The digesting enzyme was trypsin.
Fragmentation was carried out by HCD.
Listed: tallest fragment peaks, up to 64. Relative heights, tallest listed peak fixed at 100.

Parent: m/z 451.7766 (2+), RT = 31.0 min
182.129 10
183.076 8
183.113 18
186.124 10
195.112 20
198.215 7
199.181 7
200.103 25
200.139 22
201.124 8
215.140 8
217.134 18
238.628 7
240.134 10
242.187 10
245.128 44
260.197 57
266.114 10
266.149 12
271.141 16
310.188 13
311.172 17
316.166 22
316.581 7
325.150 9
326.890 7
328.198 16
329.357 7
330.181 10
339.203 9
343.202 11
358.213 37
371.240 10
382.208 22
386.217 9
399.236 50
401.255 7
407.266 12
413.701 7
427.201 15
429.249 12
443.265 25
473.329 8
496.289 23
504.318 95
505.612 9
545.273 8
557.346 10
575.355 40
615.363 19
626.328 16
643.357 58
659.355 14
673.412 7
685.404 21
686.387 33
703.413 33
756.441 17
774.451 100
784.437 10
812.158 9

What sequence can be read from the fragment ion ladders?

In neutral form, the 2+ precursor at m/z 451.7766 has a mass of 901.539 Da.

Reading the y ions from the C-terminus, with water plus a proton (19.018) as the start:
y2 260.197: +241.179 = a mass that would fit K + L/I
y3 407.266: +147.069 = F
y4 504.318: +97.052 = P
y5 575.355: +71.037 = A
y6 703.413: +128.058 = Q
y7 774.451: +71.038 = A
Gap from the last y ion to MH+: 128.09 = K

b series, N-terminal end first, starting from the mass of a proton (1.007):
b2 200.139: +199.132 = a mass that would fit A + K
b3 328.198: +128.059 = Q
b4 399.236: +71.038 = A
b5 496.289: +97.053 = P
b6 643.357: +147.068 = F
b7 756.441: +113.084 = L/I
From the end of the b ladder to the whole peptide (MH+, less water): 128.09 = K

Peptide match KAQAPFLK; calc. mass 901.539 Da. Telling L from I takes more than these masses.

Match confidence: confident
Annotation: 182.129 is b2-H2O, 183.113 is b2-NH3, 200.103 is int(AQ), 200.139 is b2, 217.134 is int(PF-CO), 240.134 is b5-NH3 2+, 242.187 is y2-H2O, 245.128 is int(PF), 260.197 is y2, 271.141 is int(AQA), 310.188 is b3-H2O, 311.172 is b3-NH3, 316.166 is int(APF), 328.198 is b3, 358.213 is int(PFL), 371.240 is a4, 382.208 is b4-NH3, 399.236 is b4, 407.266 is y3, 429.249 is int(APFL), 443.265 is p-NH3 2+, 496.289 is b5, 504.318 is y4, 575.355 is y5, 615.363 is a6, 626.328 is b6-NH3, 643.357 is b6, 686.387 is y6-NH3, 703.413 is y6, 756.441 is b7, 774.451 is y7